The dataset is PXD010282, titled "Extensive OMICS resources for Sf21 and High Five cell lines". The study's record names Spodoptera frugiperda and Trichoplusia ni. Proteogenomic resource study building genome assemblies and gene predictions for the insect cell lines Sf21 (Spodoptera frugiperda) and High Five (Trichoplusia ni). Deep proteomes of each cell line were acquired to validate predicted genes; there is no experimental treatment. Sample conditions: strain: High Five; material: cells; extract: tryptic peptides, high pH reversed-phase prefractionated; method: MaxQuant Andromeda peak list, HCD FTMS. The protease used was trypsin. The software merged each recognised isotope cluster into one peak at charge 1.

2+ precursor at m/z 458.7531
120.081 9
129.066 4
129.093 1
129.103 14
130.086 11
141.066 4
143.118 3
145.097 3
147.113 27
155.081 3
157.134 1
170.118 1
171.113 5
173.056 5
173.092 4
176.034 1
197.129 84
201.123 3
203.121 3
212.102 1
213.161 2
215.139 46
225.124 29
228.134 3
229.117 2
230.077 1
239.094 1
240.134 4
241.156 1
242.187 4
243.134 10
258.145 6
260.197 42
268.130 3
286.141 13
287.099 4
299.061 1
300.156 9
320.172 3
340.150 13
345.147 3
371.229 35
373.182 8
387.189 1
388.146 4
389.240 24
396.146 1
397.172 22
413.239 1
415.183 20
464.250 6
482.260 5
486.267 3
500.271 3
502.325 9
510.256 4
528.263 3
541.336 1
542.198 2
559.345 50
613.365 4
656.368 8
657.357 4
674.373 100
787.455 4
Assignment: ELDGLELK
Match confidence: very strong
Calculated monoisotopic mass: 915.4913 Da
Intensity explained: 73%
Organism: Trichoplusia ni
Neutral mass: 915.492 Da
Residues the ladder does not order: none
Fragment ions: y1-H2O+ (129.103), y1-NH3+ (130.086), int. GL-CO (143.118), y1+ (147.113), int. GL (171.113), int. DG (173.056), int. LD-CO (201.123), a2+ (215.139), b2-H2O+ (225.124), int. LD (229.117), y2-H2O+ (242.187), b2+ (243.134), y2+ (260.197), int. LDG (286.141), int. GLE (300.156), b3-H2O+ (340.150), y3-H2O+ (371.229), a4+ (387.189), y3+ (389.240), b4-H2O+ (397.172), int. GLEL (413.239), b4+ (415.183), a5+ (500.271), y4+ (502.325), b5-H2O+ (510.256), b5+ (528.263), y5-H2O+ (541.336), y5+ (559.345), y6-H2O+ (656.368), y6+ (674.373), y7+ (787.455)